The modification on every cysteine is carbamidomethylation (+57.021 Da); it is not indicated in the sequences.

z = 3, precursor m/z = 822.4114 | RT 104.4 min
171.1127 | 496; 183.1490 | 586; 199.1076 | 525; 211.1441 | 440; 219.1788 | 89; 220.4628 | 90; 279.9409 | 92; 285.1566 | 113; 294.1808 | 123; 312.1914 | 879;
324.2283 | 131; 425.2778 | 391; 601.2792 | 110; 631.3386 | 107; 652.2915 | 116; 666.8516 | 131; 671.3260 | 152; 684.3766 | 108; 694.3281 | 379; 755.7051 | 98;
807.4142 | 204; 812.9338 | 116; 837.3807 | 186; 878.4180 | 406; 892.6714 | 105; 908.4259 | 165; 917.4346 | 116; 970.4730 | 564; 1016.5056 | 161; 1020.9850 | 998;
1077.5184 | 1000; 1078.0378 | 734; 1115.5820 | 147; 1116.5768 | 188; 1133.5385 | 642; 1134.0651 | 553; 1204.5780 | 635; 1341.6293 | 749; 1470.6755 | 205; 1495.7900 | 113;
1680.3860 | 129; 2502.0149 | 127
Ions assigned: a2 = 171.1127, internal PI-CO = 183.1490, b2 = 199.1076, internal PI = 211.1441, b3-H2O = 294.1808, b3 = 312.1914, internal PIL = 324.2283, b4 = 425.2778, b11 2+ = 631.3386, b12 2+ = 666.8516, y10 2+ = 671.3260, y5 = 694.3281, y6 = 807.4142, y13 2+ = 878.4180, y7 = 970.4730, b17-NH3 2+ = 1016.5056, y16 2+ = 1020.9850, y17 2+ = 1077.5184, y8 = 1133.5385, y18 2+ = 1134.0651, y9 = 1204.5780, y10 = 1341.6293, y11 = 1470.6755
Candidate: TPILGLDVWEHAYYLNYQNR
ID confidence: firm, 99%
Formula: C115H165N29O32; Theoretical neutral mass: 2464.2175 Da; Precursor error: -2.1 ppm; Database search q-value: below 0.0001; Species: Bacillus subtilis

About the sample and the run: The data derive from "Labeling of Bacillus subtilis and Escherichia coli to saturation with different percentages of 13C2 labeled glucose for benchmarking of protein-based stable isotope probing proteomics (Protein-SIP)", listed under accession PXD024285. The study's record names Escherichia coli and Bacillus subtilis subsp. subtilis 6051-HGW. Conditions of this sample: strain: ATCC 6051; material: cells; medium: Bacillus minimal medium with glucose; treatment: glucose-2-13C labeling; dose: 0% 13C2 glucose (natural abundance). The protease here was trypsin. Data were collected with HCD fragmentation on Q Exactive Plus.